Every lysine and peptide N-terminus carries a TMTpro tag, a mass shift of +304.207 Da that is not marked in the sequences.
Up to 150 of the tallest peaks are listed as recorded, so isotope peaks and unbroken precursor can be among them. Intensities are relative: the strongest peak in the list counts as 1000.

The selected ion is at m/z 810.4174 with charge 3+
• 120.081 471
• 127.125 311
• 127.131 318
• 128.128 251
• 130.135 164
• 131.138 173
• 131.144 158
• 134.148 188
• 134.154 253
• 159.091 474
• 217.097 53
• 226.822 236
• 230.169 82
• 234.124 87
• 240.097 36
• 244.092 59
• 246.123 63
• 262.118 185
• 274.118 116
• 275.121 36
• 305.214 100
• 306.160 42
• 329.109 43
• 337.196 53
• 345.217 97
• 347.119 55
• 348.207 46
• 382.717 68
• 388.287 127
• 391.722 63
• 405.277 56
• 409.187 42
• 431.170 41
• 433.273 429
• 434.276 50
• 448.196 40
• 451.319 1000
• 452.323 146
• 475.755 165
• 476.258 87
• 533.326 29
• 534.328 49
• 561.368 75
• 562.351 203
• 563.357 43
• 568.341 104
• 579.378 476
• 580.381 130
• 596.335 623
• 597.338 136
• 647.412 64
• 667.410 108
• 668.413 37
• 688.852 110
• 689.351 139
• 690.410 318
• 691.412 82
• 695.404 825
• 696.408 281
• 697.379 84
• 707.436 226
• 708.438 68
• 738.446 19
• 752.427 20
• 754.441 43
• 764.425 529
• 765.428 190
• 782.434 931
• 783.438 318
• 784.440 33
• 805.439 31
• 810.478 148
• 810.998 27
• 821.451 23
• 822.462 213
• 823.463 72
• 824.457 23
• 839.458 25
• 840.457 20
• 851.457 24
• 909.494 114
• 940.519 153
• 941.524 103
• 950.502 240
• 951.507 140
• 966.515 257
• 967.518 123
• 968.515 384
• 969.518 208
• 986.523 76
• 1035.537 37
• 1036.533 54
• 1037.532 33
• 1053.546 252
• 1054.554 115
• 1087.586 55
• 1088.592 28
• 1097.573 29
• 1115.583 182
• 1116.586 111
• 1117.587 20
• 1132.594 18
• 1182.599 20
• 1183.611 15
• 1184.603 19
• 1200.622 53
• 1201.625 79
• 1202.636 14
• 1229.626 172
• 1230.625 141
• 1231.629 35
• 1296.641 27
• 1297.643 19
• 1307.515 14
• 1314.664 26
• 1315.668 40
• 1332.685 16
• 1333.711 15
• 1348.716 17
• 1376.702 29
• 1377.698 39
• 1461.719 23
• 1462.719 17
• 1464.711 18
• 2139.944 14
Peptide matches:
1. QYVSWFNFSGSDQQK, 99%
Modified residues: only the fixed ones
Chemical formula: C99[13C]14H163N23[15N]4O32
Calculated mass: 2428.2309 Da
Mass error: -0.2 ppm
Cleavages seen: 14 of 14
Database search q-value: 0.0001
From protein: Energy-dependent translational throttle protein EttA (ettA, Q6MNC7)
Protein positions: 430-444
Observed mass: 2428.230 Da
Order not fixed by the main ion series: none
Peak annotations:
ion	m/z
y_1	451.319
b_4	782.434
b_3	695.404
b_2	596.335
b_4-H2O	764.425
y_2	579.378
immonium W	159.091
immonium F	120.081
b_1	433.273
b_5	968.515
y_3-NH3	690.410
tag reporter	127.131
b_4 13C	783.438
tag reporter	127.125
b_3 13C	696.408
y_6	966.515
tag reporter	134.154
y_7	1053.546
tag reporter	128.128
b_5-H2O	950.502
y_3	707.436
y_4	822.462
b_5 13C	969.518
y_2-NH3	562.351
b_4-H2O 13C	765.428
tag reporter	134.148
FN internal	262.118
b_6	1115.583
tag reporter	131.138
b_7	1229.626
tag reporter	130.135
tag reporter	131.144
a_5	940.519
y_1 13C	452.323
b_7 13C	1230.625
b_5-H2O 13C	951.507
b_2 13C	597.338
y_2 13C	580.381
y_6 13C	967.518
SW internal	274.118
y_7 13C	1054.554
y_5	909.494
b_6 13C	1116.586
a_3	667.410
a_2	568.341
a_5 13C	941.524
tag ion	305.214
FN-CO internal	234.124
y_3-NH3 13C	691.412
a_7	1201.625
y_2-H2O	561.368
y_4 13C	823.463
y_3 13C	708.438
SW-CO internal	246.123
DQ internal	244.092
a_1	405.277
a_6	1087.586
SGSD internal	347.119
y_8	1200.622
b_1 13C	434.276
y_2-NH3 13C	563.357
a_4	754.441
FNF internal	409.187
WFN internal	448.196
y_9 13C	1315.668
b_8 13C	1377.698
a_3 13C	668.413
y_7-H2O	1035.537
SW internal 13C	275.121
b_7 13C2	1231.629
b_4 13C2	784.440
y_4-NH3	805.439
b_6-H2O	1097.573
b_8	1376.702
a_6 13C	1088.592
y_9-H2O	1296.641
y_9	1314.664
y_10	1461.719
b_6 13C2	1117.587
y_8-H2O	1182.599
y_9-H2O 13C	1297.643
y_10 13C	1462.719
y_8-H2O 13C	1183.611
a_7 13C	1202.636

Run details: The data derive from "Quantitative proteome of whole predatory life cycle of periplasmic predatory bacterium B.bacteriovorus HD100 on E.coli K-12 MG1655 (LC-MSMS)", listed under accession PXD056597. Organism: Bdellovibrio bacteriovorus HD100. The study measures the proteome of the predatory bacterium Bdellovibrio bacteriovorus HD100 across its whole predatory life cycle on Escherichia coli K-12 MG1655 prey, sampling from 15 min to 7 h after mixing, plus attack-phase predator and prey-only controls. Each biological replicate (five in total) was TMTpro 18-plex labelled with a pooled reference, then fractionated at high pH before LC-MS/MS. Conditions of this sample: strain: HD100 and K-12 MG1655; material: cell pellet; genotype: wild type; medium: Ca/HEPES buffer. The enzyme used for digestion was trypsin. The instrument used was Orbitrap Fusion Lumos.